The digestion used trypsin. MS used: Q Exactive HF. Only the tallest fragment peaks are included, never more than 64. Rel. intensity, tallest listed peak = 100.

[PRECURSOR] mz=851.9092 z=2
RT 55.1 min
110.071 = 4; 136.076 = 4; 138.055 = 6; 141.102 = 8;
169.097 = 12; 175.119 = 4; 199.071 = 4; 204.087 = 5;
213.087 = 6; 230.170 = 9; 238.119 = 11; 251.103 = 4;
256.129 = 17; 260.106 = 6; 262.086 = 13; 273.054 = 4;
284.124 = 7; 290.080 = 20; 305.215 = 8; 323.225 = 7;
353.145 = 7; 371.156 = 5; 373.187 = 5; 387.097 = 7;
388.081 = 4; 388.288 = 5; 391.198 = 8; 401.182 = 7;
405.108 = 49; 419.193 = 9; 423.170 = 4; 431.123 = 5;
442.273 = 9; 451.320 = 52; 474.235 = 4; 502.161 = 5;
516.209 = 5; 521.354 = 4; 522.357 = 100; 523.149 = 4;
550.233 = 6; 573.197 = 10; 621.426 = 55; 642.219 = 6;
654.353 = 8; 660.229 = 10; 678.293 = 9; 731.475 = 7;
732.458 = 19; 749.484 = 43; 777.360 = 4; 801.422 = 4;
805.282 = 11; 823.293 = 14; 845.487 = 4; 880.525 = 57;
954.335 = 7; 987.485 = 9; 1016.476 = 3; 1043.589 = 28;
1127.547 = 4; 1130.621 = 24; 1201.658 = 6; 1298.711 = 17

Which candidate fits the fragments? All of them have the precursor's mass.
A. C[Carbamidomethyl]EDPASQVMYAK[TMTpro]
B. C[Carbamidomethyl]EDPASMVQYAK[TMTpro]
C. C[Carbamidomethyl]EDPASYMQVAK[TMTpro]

Choice C (C[Carbamidomethyl]EDPASYMQVAK[TMTpro]). The counts of b and y ions that match are 11 for A, 11 for B and 16 for C.

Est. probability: 99%
What each peak is: 136.076: immonium Y; 141.102: internal PA-28; 169.097: internal PA; 213.087: internal DP; 238.119: internal PAS-18; 251.103: internal SY; 256.129: internal PAS; 260.106: internal MQ; 262.086: a2; 284.124: internal DPA; 290.080: b2; 305.215: cleaved tag; 371.156: internal DPAS; 387.097: b3-18; 405.108: b3; 419.193: internal PASY; 423.170: internal YMQ; 451.320: y1; 502.161: b4; 522.357: y2; 550.233: internal PASYM; 573.197: b5; 621.426: y3; 642.219: b6-18; 660.229: b6; 678.293: internal PASYMQ; 731.475: y4-18; 732.458: y4-17; 749.484: y4; 805.282: b7-18; 823.293: b7; 880.525: y5; 954.335: b8; 1043.589: y6; 1130.621: y7; 1201.658: y8; 1298.711: y9